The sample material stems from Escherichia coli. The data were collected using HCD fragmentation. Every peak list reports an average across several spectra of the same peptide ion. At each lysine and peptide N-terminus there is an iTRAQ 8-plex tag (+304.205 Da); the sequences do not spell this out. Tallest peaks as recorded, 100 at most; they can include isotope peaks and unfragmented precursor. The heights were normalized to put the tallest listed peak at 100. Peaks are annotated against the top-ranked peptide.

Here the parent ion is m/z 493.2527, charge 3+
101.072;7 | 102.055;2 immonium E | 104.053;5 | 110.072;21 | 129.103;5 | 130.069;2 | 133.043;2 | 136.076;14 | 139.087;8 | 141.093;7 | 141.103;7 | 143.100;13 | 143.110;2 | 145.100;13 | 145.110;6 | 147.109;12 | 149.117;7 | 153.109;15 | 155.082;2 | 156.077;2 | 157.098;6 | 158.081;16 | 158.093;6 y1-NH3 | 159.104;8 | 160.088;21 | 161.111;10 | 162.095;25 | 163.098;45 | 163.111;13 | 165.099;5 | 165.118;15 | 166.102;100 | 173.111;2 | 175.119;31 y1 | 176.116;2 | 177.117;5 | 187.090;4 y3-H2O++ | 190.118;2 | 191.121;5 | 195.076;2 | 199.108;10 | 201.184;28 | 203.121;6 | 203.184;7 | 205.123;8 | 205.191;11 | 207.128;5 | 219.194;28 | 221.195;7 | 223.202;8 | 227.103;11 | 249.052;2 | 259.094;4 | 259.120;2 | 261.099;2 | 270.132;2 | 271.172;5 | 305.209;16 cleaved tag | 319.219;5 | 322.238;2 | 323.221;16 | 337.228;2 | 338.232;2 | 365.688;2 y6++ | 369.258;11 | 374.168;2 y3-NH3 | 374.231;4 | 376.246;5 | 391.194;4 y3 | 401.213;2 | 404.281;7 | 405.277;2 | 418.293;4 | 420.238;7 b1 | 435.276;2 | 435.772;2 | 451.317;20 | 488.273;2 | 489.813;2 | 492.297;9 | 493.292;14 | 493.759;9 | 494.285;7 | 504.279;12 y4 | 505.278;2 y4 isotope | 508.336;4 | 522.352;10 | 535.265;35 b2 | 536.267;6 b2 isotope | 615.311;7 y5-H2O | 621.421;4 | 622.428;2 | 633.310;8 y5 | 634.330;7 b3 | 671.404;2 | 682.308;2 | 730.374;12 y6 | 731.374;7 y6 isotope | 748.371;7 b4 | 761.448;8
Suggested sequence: N(+0.98)DVNPEITDR (confidence 0.99)
Elemental formula: C54[13C]7H100N17[15N]O24; Theoretical neutral mass: 1476.7363 Da; Residues the ladder does not order: T8-D9